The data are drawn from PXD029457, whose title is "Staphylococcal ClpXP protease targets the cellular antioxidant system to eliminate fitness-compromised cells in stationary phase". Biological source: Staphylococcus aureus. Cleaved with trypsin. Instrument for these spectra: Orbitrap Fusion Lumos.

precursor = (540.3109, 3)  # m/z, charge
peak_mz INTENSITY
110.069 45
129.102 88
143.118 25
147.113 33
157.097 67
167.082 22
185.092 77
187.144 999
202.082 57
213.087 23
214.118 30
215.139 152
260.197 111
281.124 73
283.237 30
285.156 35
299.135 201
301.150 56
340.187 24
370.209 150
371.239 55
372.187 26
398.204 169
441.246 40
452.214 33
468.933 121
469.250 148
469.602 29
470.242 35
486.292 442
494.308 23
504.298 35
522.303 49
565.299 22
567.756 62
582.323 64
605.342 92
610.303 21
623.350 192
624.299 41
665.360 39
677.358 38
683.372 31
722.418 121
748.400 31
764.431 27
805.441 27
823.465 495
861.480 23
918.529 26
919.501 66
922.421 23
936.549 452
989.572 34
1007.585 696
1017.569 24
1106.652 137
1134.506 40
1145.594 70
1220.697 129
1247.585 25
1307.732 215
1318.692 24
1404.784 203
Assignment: KPENVVPPKKEEPK
Match probability: 0.65
Other contenders: -
Measured neutral mass: 1617.911 Da
Explained peaks: 129.102 = y1-H2O+, 147.113 = y1+, 452.214 = b4-NH3+, 486.292 = b9-H2O++, 764.431 = b7+, 861.480 = b8+, 989.572 = b9+